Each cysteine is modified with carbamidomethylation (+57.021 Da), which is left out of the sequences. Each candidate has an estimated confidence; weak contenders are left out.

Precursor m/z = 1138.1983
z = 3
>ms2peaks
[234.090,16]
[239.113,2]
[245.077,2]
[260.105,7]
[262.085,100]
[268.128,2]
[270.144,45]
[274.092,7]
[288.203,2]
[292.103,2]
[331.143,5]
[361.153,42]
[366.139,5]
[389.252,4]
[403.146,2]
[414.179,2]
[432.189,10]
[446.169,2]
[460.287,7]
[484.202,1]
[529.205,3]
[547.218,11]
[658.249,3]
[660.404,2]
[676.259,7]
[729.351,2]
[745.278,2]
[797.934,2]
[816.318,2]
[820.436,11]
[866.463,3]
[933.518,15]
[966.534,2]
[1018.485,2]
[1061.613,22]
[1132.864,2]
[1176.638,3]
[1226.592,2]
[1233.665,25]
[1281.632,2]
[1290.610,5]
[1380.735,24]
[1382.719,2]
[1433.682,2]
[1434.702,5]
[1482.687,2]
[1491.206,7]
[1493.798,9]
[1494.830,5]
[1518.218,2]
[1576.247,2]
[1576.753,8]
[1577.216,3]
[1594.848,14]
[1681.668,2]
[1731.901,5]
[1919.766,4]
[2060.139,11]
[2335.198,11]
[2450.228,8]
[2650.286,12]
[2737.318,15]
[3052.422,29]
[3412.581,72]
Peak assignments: 288.20 y_2 +LR | 389.25 y_3 +T | 460.29 y_4 +A | 660.40 y_6 +TV | 820.44 y_7 +C | 933.52 y_8 +L | 1061.61 y_9 +K | 1176.64 y_10 +D | 1233.67 y_11 +G | 1380.74 y_12 +F | 1493.80 y_13 +L | 1594.85 y_14 +T | 797.93 y_14^2 | 1731.90 y_15 +H | 866.46 y_15^2 | 966.53 y_17^2 +SL | 2060.14 y_18 +K | 2335.20 y_20 +CD | 2450.23 y_21 +N[Deamidated] | 2650.29 y_23 +AE | 2737.32 y_24 +S | 1433.68 y_25^2 +E | 1491.21 y_26^2 +D | 3052.42 y_27 +A | 1576.25 y_28^2 +V | 262.09 b_2 +TC | 361.15 b_3 +V | 432.19 b_4 +A | 547.22 b_5 +D | 676.26 b_6 +E | 1681.67 b_15 | 1919.77 b_17 +HT | 1281.63 y_22-NH3^2 | 1482.69 y_26-NH3^2 | 1518.22 y_27-NH3^2 | 414.18 b_4-H2O | 529.21 b_5-H2O | 658.25 b_6-H2O | 745.28 b_7-H2O | 816.32 b_8-H2O | 234.09 a_2 | 3412.58 prec | 239.11 internal HT | 245.08 internal DE | 260.11 internal CV | 331.14 internal CVA | 403.15 internal ADES | 446.17 internal CVAD
Sequence: TCVADESAEN[Deamidated]CDKSLHTLFGDKLCTVATLR, probability 0.98
Mods: deamidation on N10
Elemental formula: C141H230N40O52S3
Monoisotopic mass: 3411.5745 Da
Error: -0.4 ppm
Explained intensity: 85%
Bonds covered: 23 of 29
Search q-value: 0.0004
Protein: Albumin (ALB, P02768)
Location: 76-105
Species: Homo sapiens
Measured neutral mass: 3411.573 Da
Stretches of unproven order: T1-C2, A8-E9, C11-D12, S14-L15, T25-V26, L29-R30

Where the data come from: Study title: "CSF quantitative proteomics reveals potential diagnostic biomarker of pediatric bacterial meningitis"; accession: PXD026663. The sample originates from Homo sapiens. Enzyme used for proteolysis: trypsin. The data come from Q Exactive. These are deconvoluted peaks, so an ion of higher charge, the precursor included, can appear at its 1+ m/z.